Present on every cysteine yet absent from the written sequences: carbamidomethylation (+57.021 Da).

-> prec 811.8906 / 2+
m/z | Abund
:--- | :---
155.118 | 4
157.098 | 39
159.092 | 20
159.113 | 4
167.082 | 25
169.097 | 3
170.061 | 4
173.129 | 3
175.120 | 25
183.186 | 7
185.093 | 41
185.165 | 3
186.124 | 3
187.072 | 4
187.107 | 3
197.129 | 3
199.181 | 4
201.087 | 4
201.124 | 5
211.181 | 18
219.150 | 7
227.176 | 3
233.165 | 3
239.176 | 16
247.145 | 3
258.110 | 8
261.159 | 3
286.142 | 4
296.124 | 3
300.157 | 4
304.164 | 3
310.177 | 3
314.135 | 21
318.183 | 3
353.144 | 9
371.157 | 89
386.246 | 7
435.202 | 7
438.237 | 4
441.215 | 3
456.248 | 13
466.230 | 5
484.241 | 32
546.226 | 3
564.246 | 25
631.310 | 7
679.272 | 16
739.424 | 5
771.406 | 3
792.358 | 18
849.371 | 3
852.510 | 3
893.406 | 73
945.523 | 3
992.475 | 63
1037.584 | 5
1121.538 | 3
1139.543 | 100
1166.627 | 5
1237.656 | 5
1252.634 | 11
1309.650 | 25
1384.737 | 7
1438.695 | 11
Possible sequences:
#1 [+42.0106]-AAEGLFVTIDEMER (0.80)
Annotated peaks: 157.10 is a2, 167.08 is b2-H2O, 173.13 is internal VT-CO, 175.12 is y1, 185.09 is b2, 187.07 is internal EG, 201.09 is internal AE, 201.12 is internal VT, 219.15 is internal FV-CO, 233.17 is internal LF-CO, 247.15 is internal FV, 258.11 is internal AEG, 261.16 is internal LF, 286.14 is a3, 296.12 is b3-H2O, 300.16 is internal EGL, 304.16 is y2, 314.14 is b3, 318.18 is internal GLF, 353.14 is b4-H2O, 371.16 is b4, 435.20 is y3, 456.25 is a5, 466.23 is b5-H2O, 484.24 is b5, 564.25 is y4, 631.31 is b6, 679.27 is y5, 792.36 is y6, 893.41 is y7, 992.48 is y8, 1121.54 is y9-H2O, 1139.54 is y9, 1252.63 is y10, 1309.65 is y11, 1438.70 is y12

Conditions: Biological source: Bombyx mori. Recorded for this sample: material: whole animal; time: pupa, day 3 post-pupation; stage: pupa. Proteins were subjected to digestion with trypsin. Fragment spectra were generated by HCD and measured on Orbitrap Exploris 480.